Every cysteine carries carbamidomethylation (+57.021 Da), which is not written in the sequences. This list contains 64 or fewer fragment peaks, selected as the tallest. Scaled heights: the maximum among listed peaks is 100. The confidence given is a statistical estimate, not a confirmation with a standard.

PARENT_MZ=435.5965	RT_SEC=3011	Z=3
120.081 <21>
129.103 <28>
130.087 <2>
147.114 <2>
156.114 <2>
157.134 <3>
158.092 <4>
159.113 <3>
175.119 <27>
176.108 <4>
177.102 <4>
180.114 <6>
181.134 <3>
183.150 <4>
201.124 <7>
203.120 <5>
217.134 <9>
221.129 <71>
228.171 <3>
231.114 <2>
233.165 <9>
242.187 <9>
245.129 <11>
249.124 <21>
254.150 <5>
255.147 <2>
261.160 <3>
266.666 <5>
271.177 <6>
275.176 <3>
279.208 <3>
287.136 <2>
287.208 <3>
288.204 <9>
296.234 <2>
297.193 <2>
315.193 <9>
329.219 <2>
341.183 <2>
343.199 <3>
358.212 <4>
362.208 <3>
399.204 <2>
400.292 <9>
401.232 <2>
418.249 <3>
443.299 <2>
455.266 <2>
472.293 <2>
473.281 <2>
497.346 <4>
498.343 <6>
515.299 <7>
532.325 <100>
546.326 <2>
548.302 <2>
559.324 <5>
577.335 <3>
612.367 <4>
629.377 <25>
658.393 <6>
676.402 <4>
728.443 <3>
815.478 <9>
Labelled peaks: {"immonium F": 120.08, "y1-NH3": 158.09, "y1": 175.12, "internal PF-CO": 217.13, "a2": 221.13, "b2-H2O": 231.11, "internal FI-CO": 233.17, "internal IK": 242.19, "internal PF": 245.13, "b2": 249.12, "internal FI": 261.16, "y4 2+": 266.67, "y2-NH3": 271.18, "y2": 288.20, "y5 2+": 315.19, "internal IKS": 329.22, "internal PFL": 358.21, "b3": 362.21, "y3-NH3": 418.25, "internal PPFL": 455.27, "y8 2+": 472.29, "b4-NH3": 473.28, "y4-NH3": 515.30, "y4": 532.33, "b5-H2O": 559.32, "b5": 577.34, "y5": 629.38, "b6-H2O": 658.39, "b6": 676.40, "y6": 728.44, "y7": 815.48}
Proposed sequence: TFIKSVPPFLR [near certain]
Modifications: none
Elemental formula: C64H101N15O14
Theoretical neutral mass: 1303.7652 Da
Error: +1.9 ppm
Intensity explained: 75%
From protein: Chitinase-3-like protein 1 (CHI3L1, P36222)
Species: Homo sapiens

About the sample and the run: The sample was prepared from Homo sapiens. The digesting enzyme was trypsin. Note that fragmentation was by HCD.